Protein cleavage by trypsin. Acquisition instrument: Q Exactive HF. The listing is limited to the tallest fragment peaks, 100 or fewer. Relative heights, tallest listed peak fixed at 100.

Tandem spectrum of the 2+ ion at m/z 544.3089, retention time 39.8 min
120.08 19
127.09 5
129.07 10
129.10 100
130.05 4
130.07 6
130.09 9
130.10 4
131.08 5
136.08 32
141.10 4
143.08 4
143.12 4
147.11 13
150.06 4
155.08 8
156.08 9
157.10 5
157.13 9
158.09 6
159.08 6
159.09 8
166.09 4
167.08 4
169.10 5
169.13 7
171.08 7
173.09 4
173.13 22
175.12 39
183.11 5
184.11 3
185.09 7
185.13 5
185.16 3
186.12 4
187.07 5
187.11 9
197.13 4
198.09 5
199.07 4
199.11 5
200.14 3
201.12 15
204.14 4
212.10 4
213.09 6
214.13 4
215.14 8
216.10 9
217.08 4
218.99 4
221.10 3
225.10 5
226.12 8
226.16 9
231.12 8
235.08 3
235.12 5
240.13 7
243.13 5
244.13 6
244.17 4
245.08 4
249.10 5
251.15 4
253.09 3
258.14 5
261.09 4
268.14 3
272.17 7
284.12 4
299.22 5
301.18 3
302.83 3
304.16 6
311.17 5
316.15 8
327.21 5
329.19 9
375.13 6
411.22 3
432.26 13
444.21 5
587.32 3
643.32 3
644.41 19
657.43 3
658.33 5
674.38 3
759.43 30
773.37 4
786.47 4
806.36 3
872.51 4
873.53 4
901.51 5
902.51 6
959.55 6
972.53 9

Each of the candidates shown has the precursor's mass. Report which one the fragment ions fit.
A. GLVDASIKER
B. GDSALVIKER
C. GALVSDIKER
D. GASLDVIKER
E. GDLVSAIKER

D
b and y ions matched: 3 for A, 5 for B, 5 for C, 10 for D and 3 for E.

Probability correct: 0.99
Fragment assignments: 175.12 y1; 304.16 y2; 432.26 y3; 644.41 y5; 759.43 y6; 872.51 y7; 959.55 y8; 129.07 b2; 216.10 b3; 444.21 b5; 158.09 y1-NH3; 198.09 b3-H2O; 311.17 b4-H2O; 316.15 SLD internal